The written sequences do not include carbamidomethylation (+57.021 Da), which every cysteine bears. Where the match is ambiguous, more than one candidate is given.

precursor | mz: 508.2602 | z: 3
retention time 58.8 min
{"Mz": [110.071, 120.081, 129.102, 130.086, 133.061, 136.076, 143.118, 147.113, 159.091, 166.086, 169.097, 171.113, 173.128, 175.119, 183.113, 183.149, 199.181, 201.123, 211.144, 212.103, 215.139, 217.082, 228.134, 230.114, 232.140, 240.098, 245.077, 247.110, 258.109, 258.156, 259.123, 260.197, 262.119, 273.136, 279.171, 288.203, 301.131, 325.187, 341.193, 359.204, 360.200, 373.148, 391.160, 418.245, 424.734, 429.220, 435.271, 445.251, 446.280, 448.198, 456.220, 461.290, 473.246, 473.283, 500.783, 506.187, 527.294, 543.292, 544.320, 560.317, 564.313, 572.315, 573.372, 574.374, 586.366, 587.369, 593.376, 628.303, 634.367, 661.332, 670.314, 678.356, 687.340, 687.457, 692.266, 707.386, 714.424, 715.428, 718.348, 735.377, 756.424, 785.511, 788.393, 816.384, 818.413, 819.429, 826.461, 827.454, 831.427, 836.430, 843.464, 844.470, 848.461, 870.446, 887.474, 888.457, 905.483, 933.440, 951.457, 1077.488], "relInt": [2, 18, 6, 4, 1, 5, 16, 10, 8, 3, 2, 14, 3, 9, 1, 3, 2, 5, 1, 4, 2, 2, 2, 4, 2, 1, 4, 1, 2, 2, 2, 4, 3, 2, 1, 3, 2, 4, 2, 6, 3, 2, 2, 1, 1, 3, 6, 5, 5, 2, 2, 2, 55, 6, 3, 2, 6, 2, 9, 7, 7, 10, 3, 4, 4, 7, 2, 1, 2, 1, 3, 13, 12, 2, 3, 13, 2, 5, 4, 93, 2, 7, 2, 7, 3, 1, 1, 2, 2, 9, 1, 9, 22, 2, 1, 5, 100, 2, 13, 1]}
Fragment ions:
mz,ion
120.081,imm. F
129.102,y1-18
130.086,y1-17
147.113,y1
159.091,imm. W
258.156,b2
260.197,y2
341.193,b3-18
359.204,b3
373.148,int EFN-18
391.160,int EFN
445.251,a4
446.280,y3
448.198,int FNW
456.220,b4-17
473.246,b4
506.187,int DEFN
543.292,y4-17
544.320,a5
560.317,y4
572.315,b5
670.314,b6-17
687.340,b6
707.386,y5
788.393,a7
816.384,b7
818.413,y6-18
836.430,y6
933.440,y7-18
951.457,y7
1077.488,b9
Peptide matches:
- RTTNVDEFNWLK (near certain)
Modified residues: none | Calculated monoisotopic mass: 1521.7576 Da | Error: +0.8 ppm | Share of listed intensity explained: 34% | Bonds covered: 10 of 11 | Precursor neutral mass: 1521.759 Da

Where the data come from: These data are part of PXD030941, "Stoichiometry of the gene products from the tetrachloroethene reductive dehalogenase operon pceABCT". Peptides were produced with trypsin as the protease. Instrument for these spectra: Orbitrap Exploris 480.